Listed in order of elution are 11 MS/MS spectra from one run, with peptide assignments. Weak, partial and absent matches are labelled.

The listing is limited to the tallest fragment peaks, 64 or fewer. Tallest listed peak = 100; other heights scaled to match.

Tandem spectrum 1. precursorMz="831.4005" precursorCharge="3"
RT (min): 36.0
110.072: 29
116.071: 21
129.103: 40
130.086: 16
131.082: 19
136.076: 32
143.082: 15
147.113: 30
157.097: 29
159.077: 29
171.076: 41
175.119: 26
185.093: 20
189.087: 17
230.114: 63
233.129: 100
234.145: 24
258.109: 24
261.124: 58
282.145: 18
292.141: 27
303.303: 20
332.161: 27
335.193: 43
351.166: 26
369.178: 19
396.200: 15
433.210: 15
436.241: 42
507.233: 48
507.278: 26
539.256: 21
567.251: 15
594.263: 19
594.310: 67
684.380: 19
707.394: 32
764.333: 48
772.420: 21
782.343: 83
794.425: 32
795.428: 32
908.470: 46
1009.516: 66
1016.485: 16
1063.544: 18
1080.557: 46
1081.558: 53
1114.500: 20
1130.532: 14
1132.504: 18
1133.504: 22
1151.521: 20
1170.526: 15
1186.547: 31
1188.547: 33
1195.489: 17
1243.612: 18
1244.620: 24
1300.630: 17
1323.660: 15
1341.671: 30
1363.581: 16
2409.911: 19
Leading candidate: STSPGHSQPPSSPYATNSLSATTSK selected as M+2
Estimated probability: 0.99
Competing matches: n/a
Backbone bonds with an ion: 15 of 24
Protein: Mucin-2 (Muc5b, E9Q5I3)
Peak identities:
m/z 147.113: y1
m/z 234.145: y2
m/z 335.193: y3
m/z 436.241: y4
m/z 507.278: y5
m/z 594.310: y6
m/z 707.394: y7
m/z 794.425: y8
m/z 908.470: y9
m/z 1009.516: y10
m/z 1080.557: y11
m/z 1243.612: y12
m/z 189.087: b2
m/z 567.251: b6
m/z 782.343: b8
m/z 129.103: y1-H2O
m/z 130.086: y1-NH3
m/z 171.076: b2-H2O
m/z 258.109: b3-H2O
m/z 764.333: b8-H2O
m/z 1132.504: b12-H2O
m/z 539.256: a6
m/z 131.082: int. SA-CO
m/z 157.097: int. SP-CO
m/z 159.077: int. SA
m/z 185.093: int. SP
m/z 233.129: int. PY-CO
m/z 261.124: int. PY
m/z 282.145: int. PPS
m/z 292.141: int. PGH
m/z 332.161: int. PYA
m/z 369.178: int. PPSS
m/z 433.210: int. PYAT
m/z 507.233: int. PGHSQ
m/z 110.072: H immonium
m/z 136.076: Y immonium
m/z 795.428: y8 isotope
m/z 1081.558: y11 isotope
m/z 1133.504: b12-H2O isotope
m/z 1244.620: y12 isotope

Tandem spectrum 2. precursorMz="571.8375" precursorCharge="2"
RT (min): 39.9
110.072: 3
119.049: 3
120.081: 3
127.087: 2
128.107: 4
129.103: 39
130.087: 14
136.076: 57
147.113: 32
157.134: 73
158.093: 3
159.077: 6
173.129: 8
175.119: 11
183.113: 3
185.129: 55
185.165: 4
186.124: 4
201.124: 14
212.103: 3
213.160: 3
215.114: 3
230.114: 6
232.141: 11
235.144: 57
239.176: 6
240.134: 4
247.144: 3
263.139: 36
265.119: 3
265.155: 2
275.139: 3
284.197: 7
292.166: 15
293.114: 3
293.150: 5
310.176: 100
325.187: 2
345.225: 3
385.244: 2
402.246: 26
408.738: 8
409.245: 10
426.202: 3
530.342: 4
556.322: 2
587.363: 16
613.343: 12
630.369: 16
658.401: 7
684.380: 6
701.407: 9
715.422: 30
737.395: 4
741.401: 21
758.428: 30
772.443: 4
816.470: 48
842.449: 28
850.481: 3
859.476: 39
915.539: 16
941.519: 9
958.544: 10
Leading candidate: unassigned

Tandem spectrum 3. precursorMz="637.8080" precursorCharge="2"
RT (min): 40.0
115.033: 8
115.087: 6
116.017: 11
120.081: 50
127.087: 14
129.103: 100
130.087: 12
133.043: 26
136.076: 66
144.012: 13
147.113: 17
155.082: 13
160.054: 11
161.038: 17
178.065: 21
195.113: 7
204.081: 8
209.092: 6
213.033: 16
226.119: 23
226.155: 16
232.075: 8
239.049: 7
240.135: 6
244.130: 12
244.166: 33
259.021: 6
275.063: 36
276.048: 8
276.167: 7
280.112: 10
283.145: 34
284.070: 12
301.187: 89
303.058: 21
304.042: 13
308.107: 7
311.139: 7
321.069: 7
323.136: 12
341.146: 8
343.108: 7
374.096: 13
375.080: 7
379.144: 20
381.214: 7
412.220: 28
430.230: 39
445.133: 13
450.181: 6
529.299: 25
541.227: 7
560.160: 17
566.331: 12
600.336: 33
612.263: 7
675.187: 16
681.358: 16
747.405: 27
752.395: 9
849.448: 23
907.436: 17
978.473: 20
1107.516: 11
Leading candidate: YFDPAN[+0.9840]GKFSK
Estimated probability: 0.95
Competing matches: n/a
Backbone bonds with an ion: 7 of 10
Protein: Elongation factor 2 (Eef2, P58252)
Peak identities:
m/z 147.113: y1
m/z 381.214: y3
m/z 566.331: y5
m/z 681.358: y6
m/z 752.395: y7
m/z 849.448: y8
m/z 311.139: b2
m/z 129.103: y1-H2O
m/z 130.087: y1-NH3
m/z 283.145: a2
m/z 341.146: int. PAN[+0.9840]G
m/z 120.081: F immonium
m/z 136.076: Y immonium

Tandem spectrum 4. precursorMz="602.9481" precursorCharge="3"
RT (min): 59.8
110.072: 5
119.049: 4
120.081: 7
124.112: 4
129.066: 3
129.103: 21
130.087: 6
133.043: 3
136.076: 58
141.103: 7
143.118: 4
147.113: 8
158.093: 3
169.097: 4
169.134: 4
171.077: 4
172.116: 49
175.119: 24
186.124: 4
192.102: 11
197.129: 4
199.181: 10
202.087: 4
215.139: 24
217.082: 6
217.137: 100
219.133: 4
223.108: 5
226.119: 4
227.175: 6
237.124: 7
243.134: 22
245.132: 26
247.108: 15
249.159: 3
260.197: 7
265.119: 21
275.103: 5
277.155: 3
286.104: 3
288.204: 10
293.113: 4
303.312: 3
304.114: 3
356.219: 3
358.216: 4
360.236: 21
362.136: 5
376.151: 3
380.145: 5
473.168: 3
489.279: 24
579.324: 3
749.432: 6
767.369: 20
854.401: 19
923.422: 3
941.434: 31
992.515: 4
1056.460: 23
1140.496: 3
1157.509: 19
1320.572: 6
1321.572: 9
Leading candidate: MLLEYTDSSYDEK[+57.0215]R
Estimated probability: 0.90
Competing matches: n/a
Backbone bonds with an ion: 11 of 13
Protein: Glutathione S-transferase Mu 1 (Gstm1, P10649)
Peak identities:
m/z 175.119: y1
m/z 360.236: y2
m/z 489.279: y3
m/z 767.369: y5
m/z 854.401: y6
m/z 941.434: y7
m/z 1056.460: y8
m/z 1157.509: y9
m/z 1320.572: y10
m/z 245.132: b2
m/z 358.216: b3
m/z 158.093: y1-NH3
m/z 923.422: y7-H2O
m/z 217.137: a2
m/z 199.181: int. LL-CO
m/z 215.139: int. LE-CO
m/z 217.082: int. TD
m/z 227.175: int. LL
m/z 237.124: int. YT-CO
m/z 243.134: int. LE
m/z 247.108: int. YT-H2O
m/z 265.119: int. YT
m/z 275.103: int. EY-H2O
m/z 286.104: int. TDS-H2O
m/z 293.113: int. EY
m/z 304.114: int. TDS
m/z 356.219: int. LLE
m/z 362.136: int. YTD-H2O
m/z 380.145: int. YTD
m/z 136.076: Y immonium
m/z 1321.572: y10 isotope

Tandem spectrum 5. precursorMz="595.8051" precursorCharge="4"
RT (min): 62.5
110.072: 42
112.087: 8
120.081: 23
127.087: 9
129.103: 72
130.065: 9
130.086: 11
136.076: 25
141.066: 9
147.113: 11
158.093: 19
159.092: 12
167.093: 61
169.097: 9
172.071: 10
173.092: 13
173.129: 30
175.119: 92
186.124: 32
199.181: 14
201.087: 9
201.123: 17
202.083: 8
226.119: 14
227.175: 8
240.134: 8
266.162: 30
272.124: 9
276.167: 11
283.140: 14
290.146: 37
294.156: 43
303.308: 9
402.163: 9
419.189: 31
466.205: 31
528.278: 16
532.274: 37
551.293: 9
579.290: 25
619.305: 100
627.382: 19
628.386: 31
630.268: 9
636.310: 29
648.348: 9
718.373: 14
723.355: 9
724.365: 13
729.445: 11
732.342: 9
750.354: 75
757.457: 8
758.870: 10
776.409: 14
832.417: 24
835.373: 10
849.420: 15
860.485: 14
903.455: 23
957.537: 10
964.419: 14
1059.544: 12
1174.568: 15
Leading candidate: [+57.0215]-HVGDLGNVTAGKDGVANVSIEDR
Estimated probability: 0.50
Competing matches: H[+57.0215]VGDLGNVTAGKDGVANVSIEDR - 0.25
Peak identities for the leading candidate:
m/z 175.119: y1
m/z 290.146: y2
m/z 419.189: y3
m/z 532.274: y4
m/z 619.305: y5
m/z 718.373: y6
m/z 832.417: y7
m/z 903.455: y8
m/z 1059.544: y10
m/z 1174.568: y11
m/z 294.156: b2
m/z 466.205: b4
m/z 579.290: b5
m/z 636.310: b6
m/z 750.354: b7
m/z 849.420: b8
m/z 158.093: y1-NH3
m/z 402.163: y3-NH3
m/z 732.342: b7-H2O
m/z 167.093: a1
m/z 266.162: a2
m/z 551.293: a5
m/z 172.071: int. GN
m/z 173.092: int. TA
m/z 173.129: int. VT-CO
m/z 186.124: int. GK
m/z 201.123: int. VT
m/z 272.124: int. VGD
m/z 110.072: H immonium
m/z 112.087: R-NH3 immonium

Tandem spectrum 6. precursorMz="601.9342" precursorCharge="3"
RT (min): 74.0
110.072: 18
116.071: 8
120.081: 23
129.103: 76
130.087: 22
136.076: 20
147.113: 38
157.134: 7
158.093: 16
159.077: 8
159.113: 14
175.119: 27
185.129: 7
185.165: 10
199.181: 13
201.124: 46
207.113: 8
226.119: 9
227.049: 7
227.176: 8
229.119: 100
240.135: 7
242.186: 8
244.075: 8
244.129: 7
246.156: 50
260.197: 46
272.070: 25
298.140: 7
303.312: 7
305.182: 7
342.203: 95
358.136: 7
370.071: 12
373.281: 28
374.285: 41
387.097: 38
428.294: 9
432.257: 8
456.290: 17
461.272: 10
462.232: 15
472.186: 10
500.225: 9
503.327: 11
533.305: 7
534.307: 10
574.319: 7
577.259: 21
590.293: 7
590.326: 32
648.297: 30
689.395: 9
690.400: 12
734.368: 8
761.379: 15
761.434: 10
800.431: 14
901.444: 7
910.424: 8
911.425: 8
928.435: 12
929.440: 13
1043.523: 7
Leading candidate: C[+57.0215]Q[-17.0265]DLSVNQDLADTDAR
Estimated probability: 0.75
Competing matches: n/a
Peak identities:
m/z 175.119: y1
m/z 246.156: y2
m/z 462.232: y4
m/z 577.259: y5
m/z 648.297: y6
m/z 761.379: y7
m/z 272.070: b2
m/z 387.097: b3
m/z 158.093: y1-NH3
m/z 370.071: b3-NH3
m/z 244.075: a2
m/z 358.136: int. NQD

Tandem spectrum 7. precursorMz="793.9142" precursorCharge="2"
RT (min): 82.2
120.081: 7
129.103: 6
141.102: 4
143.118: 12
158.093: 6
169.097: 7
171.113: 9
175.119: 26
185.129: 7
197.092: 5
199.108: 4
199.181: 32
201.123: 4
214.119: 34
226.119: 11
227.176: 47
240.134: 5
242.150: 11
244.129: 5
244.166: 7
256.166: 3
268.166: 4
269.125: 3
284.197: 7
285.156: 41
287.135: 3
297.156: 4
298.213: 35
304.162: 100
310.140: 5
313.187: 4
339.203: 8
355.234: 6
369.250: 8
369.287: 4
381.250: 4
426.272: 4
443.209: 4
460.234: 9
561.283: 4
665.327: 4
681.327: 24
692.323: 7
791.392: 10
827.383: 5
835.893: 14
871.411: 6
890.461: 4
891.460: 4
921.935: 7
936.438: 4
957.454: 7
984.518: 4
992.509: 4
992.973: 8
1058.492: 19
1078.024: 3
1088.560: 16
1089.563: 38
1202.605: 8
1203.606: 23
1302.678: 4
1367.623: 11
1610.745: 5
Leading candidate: VNAVNPTVVMTPMGR selected as M+1
Estimated probability: 0.60
Competing matches: VNAVN[+0.9840]PTVVMTPMGR - 0.25
Protein: L-xylulose reductase (Dcxr, Q91X52)
Peak identities for the leading candidate:
m/z 175.119: y1
m/z 460.234: y4
m/z 561.283: y5
m/z 692.323: y6
m/z 791.392: y7
m/z 890.461: y8
m/z 1088.560: y10
m/z 1202.605: y11
m/z 214.119: b2
m/z 285.156: b3
m/z 158.093: y1-NH3
m/z 443.209: y4-NH3
m/z 197.092: b2-NH3
m/z 891.460: y8 isotope
m/z 1089.563: y10 isotope
m/z 1203.606: y11 isotope

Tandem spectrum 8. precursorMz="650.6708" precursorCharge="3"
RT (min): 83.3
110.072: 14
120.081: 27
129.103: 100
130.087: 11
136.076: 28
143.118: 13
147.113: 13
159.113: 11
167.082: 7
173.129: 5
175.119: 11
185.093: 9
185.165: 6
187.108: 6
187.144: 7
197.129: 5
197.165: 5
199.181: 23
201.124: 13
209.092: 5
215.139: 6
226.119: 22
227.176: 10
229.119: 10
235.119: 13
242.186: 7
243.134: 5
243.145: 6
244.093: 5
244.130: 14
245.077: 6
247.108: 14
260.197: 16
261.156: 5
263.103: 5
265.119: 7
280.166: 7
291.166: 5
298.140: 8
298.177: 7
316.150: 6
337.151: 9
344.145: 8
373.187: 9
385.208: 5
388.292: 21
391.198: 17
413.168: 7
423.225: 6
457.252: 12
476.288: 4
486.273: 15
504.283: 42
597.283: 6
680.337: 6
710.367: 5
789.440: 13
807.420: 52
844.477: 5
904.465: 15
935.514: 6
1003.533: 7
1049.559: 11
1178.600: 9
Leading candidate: AGIDDISVENKPLYQMR selected as M+1
Estimated probability: 0.90
Competing matches: n/a
Backbone bonds with an ion: 7 of 16
Peak identities:
m/z 175.119: y1
m/z 597.283: y4
m/z 710.367: y5
m/z 807.420: y6
m/z 935.514: y7
m/z 1049.559: y8
m/z 1178.600: y9
m/z 136.076: Y immonium

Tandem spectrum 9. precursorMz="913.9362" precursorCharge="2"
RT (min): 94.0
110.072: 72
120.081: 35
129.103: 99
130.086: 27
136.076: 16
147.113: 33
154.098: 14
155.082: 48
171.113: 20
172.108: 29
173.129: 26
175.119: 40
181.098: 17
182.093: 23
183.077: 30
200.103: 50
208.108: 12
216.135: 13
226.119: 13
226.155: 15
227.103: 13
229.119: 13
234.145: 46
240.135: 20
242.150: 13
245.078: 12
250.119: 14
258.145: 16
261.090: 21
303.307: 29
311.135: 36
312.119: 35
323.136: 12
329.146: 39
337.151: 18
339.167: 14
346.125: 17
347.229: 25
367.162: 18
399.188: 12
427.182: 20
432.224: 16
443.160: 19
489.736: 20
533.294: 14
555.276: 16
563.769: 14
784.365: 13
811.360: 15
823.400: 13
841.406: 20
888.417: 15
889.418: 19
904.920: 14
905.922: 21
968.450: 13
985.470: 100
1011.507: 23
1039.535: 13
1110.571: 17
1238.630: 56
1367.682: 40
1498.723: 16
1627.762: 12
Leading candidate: QAEMEGAVQSIQGELSK, carrying a sodium ion in place of a proton (+21.982 Da) at an undetermined site
Estimated probability: 0.90
Competing matches: n/a
Protein: Caveolae-associated protein 1 (Cavin1, O54724)
Peak identities:
m/z 147.113: y1
m/z 234.145: y2
m/z 347.229: y3
m/z 555.276: y5
m/z 1011.507: y9
m/z 1110.571: y10
m/z 1238.630: y12
m/z 1367.682: y13
m/z 1498.723: y14
m/z 1627.762: y15
m/z 200.103: b2
m/z 329.146: b3
m/z 129.103: y1-H2O
m/z 130.086: y1-NH3
m/z 216.135: y2-H2O
m/z 182.093: b2-H2O
m/z 183.077: b2-NH3
m/z 311.135: b3-H2O
m/z 312.119: b3-NH3
m/z 443.160: b4-NH3
m/z 172.108: a2
m/z 904.920: precursor-H2O^2+

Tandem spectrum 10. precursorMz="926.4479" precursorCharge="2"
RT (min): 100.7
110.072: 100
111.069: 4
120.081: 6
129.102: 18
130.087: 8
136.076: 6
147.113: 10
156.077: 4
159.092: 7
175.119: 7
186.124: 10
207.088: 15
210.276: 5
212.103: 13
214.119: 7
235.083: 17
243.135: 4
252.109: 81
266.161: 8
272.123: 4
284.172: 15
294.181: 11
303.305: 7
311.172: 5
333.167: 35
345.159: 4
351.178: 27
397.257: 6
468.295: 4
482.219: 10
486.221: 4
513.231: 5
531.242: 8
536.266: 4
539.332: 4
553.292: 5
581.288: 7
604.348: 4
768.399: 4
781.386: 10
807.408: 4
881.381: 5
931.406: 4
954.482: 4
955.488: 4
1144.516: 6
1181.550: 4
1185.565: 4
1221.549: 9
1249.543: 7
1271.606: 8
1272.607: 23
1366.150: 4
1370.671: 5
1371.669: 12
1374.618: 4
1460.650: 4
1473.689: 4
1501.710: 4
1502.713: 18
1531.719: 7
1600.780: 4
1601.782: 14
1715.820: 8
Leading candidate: no confident match

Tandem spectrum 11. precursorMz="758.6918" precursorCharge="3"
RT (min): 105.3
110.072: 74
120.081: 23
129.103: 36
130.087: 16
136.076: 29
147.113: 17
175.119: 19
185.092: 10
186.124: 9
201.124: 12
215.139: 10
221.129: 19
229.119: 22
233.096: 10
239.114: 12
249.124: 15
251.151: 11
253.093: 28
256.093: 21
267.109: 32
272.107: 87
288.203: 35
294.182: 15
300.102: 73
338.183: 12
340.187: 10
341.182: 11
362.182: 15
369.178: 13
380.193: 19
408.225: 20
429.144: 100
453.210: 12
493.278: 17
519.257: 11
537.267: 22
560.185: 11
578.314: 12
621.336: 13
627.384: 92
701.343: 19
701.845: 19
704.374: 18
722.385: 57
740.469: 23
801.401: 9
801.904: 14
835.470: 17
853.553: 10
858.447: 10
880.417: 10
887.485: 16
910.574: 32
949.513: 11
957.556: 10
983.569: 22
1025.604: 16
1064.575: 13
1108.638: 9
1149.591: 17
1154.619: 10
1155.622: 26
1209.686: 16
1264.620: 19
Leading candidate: C[+39.9949]GVEMLSLHDAENIGKENFK
Estimated probability: 0.70
Competing matches: n/a
Peak identities:
m/z 147.113: y1
m/z 294.182: y2
m/z 408.225: y3
m/z 537.267: y4
m/z 722.385: y6
m/z 835.470: y7
m/z 949.513: y8
m/z 1149.591: y10
m/z 1264.620: y11
m/z 701.343: y12^2+
m/z 801.401: y14^2+
m/z 300.102: b3
m/z 429.144: b4
m/z 560.185: b5
m/z 129.103: y1-H2O
m/z 130.087: y1-NH3
m/z 519.257: y4-H2O
m/z 704.374: y6-H2O
m/z 272.107: a3
m/z 186.124: int. GK
m/z 201.124: int. LS
m/z 229.119: int. VE
m/z 251.151: int. LH
m/z 253.093: int. HD
m/z 338.183: int. SLH
m/z 453.210: int. SLHD
m/z 110.072: H immonium
m/z 120.081: F immonium
m/z 701.845: y12^2+ isotope
m/z 801.904: y14^2+ isotope

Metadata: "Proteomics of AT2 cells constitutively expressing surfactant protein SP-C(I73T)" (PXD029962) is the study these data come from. The sample was taken from Mus musculus. Sample conditions: strain: C57BL/6J; material: isolated lung alveolar type 2 cells; genotype: wild type (WT/CreERT). Proteolytic enzyme: trypsin. How were the spectra acquired? On Q Exactive HF, using HCD.